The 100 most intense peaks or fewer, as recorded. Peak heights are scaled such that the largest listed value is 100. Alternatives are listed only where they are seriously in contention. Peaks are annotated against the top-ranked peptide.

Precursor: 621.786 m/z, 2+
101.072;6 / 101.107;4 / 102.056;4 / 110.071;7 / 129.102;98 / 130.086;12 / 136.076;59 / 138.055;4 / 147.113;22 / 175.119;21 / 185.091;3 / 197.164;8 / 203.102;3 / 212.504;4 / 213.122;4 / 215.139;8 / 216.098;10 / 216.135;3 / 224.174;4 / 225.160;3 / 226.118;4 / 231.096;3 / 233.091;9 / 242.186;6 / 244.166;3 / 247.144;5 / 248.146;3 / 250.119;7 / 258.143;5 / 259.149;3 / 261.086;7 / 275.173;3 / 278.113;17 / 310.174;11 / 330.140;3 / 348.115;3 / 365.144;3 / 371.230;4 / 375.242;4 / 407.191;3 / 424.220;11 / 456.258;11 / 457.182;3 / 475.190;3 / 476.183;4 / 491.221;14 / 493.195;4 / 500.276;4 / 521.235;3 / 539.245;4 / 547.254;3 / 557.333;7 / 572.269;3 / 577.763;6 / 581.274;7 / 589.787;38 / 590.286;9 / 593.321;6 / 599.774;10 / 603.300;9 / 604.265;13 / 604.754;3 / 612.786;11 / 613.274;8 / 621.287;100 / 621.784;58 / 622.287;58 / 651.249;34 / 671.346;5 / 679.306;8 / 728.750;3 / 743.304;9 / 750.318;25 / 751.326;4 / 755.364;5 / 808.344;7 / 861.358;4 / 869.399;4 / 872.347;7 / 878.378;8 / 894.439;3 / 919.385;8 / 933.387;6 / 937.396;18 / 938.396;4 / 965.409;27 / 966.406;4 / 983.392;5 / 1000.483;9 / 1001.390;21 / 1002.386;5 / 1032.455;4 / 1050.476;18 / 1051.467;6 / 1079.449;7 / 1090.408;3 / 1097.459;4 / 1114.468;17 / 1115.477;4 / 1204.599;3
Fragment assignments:
  147.113 y1
  310.174 y2
  424.220 y3
  539.245 y4
  743.304 y6
  872.347 y7
  1001.390 y8
  1114.468 y9
  242.186 b2
  371.230 b3
  500.276 b4
  933.387 b8
  129.102 y1-H2O
  130.086 y1-NH3
  407.191 y3-NH3
  521.235 y4-H2O
  622.287 y5-CH4SO
  679.306 y6-CH4SO
  808.344 y7-CH4SO
  937.396 y8-CH4SO
  983.392 y8-H2O
  1050.476 y9-CH4SO
  1097.459 y9-NH3
  224.174 b2-H2O
  225.160 b2-NH3
  869.399 b8-CH4SO
  1079.449 b9-NH3
  101.107 a1
  589.787 precursor-CH4SO²⁺
  612.786 precursor-H2O²⁺
  613.274 precursor-NH3²⁺
  621.784 precursor²⁺
  102.056 imm E
  136.076 imm Y
  590.286 precursor-CH4SO²⁺ 13C
  938.396 y8-CH4SO 13C
  1002.386 y8 13C
  1115.477 y9 13C
Leading candidate: KLEEGM[+15.9949]DNYK
Estimated confidence: 99%
Mods: oxidation on M6
Elemental formula: C52H83N13O20S
Monoisotopic mass: 1241.5598 Da
Cleavages seen: 8 of 9
Protein match: Glutathione S-transferase omega-1 (Gsto1, O09131)
Protein positions: 152-161
Precursor neutral mass: 1241.557 Da
Further peaks fit a co-eluting peptide: YNSQVC[+57.0215]GGSDR, charge 2, m/z 621.76; its peaks: y1 175.119, b2 278.113, b3 365.144, y5 491.221, y6 651.249, y7 750.318, y8 878.378, y9 965.409

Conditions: Organism(s): Mus musculus. Conditions of this sample: genotype: wild type; material: lung; extract: integral membrane fraction (carbonate-extracted); time: adult. Digest: trypsin.